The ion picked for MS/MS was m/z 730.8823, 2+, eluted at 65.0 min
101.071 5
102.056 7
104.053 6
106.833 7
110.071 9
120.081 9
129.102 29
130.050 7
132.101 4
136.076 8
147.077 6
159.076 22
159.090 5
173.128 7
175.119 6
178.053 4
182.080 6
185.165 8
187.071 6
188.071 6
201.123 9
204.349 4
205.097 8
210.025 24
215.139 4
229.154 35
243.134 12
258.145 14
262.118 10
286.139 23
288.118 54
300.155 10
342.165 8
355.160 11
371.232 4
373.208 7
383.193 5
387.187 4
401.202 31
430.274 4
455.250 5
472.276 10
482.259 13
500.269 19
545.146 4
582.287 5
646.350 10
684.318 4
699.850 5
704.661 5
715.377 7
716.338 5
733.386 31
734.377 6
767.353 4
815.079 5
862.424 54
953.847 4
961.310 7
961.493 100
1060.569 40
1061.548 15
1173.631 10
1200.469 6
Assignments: 175.119: y1; 430.274: y4; 646.350: y6; 733.386: y7; 862.424: y8; 961.493: y9; 1060.569: y10; 159.076: b2; 288.118: b3; 401.202: b4; 500.269: b5; 715.377: y7-H2O; 383.193: b4-H2O; 482.259: b5-H2O; 373.208: a4; 472.276: a5; 187.071: int. GE; 215.139: int. EL-CO; 243.134: int. EL; 300.155: int. GEL; 102.056: imm(E)
What it could be:
#1 TGELVVESSEAAIR - 99%
PTMs: none
Calculated monoisotopic mass: 1459.7518 Da
Precursor error: -1.2 ppm
Matched intensity: 55%
Cleavages seen: 9 of 13
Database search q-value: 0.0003
Protein match: Vacuolar protein sorting-associated protein 26C (VPS26C, O14972)
Residues: 194-207
Neutral mass: 1459.750 Da
Cleavage: one end was not made by the enzyme
Order not shown by the fragments: T1-G2, S9-E10, A11-I13

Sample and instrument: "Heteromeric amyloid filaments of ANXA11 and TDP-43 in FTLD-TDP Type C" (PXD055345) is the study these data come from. Taxon: Homo sapiens. Conditions of this sample: material: prefrontal cortex, sarkosyl-insoluble filament extract; clinical group: FTLD-TDP type C; extract: sarkosyl-insoluble, chymotrypsin digest; fraction: 1. Digestion protease: chymotrypsin. Precursors were fragmented using HCD; instrument: Q Exactive Plus.